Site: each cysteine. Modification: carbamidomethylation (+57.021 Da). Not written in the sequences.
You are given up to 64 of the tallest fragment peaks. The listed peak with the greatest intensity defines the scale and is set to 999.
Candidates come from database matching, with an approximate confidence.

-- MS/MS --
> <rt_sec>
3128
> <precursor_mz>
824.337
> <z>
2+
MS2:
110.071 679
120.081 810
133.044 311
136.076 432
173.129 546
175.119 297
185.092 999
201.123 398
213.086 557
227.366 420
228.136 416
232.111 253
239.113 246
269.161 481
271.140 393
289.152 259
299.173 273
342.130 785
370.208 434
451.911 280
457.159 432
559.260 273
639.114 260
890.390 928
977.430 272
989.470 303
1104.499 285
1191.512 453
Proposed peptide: DPEDSDVFEEDTHL (almost certain)
Chemical formula: C69H98N16O31 | Calculated monoisotopic mass: 1646.6584 Da | Bond coverage: 8 of 13
Identified fragments: immonium H at 110.071 | immonium F at 120.081 | a2 at 185.092 | b2 at 213.086 | int TH at 239.113 | y2 at 269.161 | b3 at 342.130 | y3 at 370.208 | b4 at 457.159 | y7 at 890.390 | y8 at 989.470 | y9 at 1104.499 | y10 at 1191.512

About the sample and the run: Origin (species): Homo sapiens. Enzyme: trypsin. The spectra were recorded on Q Exactive HF.